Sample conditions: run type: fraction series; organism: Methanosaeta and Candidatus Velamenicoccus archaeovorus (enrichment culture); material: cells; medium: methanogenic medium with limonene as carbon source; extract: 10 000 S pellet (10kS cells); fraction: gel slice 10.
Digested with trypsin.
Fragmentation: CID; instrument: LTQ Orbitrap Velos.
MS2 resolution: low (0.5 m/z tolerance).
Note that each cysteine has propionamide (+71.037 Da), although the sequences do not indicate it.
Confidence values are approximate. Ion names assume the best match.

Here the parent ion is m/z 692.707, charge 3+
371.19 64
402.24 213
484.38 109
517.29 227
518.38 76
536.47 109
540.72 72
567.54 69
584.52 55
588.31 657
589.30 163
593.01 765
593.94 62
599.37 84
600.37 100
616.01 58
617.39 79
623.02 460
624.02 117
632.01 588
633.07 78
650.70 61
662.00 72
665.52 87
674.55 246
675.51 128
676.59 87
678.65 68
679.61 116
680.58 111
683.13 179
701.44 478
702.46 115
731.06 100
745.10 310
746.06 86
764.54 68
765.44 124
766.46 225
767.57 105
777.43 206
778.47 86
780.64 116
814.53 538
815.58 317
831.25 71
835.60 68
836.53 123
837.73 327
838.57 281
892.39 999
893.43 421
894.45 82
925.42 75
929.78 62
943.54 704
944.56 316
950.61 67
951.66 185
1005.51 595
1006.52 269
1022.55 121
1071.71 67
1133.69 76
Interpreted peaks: y3 402.24 | y4 517.29 | y4 13C 518.38 | y9(2+) 536.47 | b10(2+) 567.54 | y5 588.31 | y5 13C 589.30 | y10(2+) 593.01 | b11-H2O(2+) 623.02 | b11(2+) 632.01 | b12-H2O(2+) 679.61 | y6 701.44 | y6 13C 702.46 | b13(2+) 745.10 | b7 777.43 | b7 13C 778.47 | b14(2+) 780.64 | y7 814.53 | y7 13C 815.58 | b15(2+) 837.73 | b8 892.39 | b8 13C 893.43 | y8 943.54 | y8 13C 944.56 | b17(2+) 951.66 | b9 1005.51 | b9 13C 1006.52 | y9 1071.71 | b10 1133.69
Possible peptides:
1. FRETSGVDLKELIADLNR	99%
Mods: none
Theoretical neutral mass: 2075.1011 Da
Backbone bonds with an ion: 10 of 17
Precursor neutral mass: 2075.099 Da
Order not shown by the fragments: F1-V7, L16-N17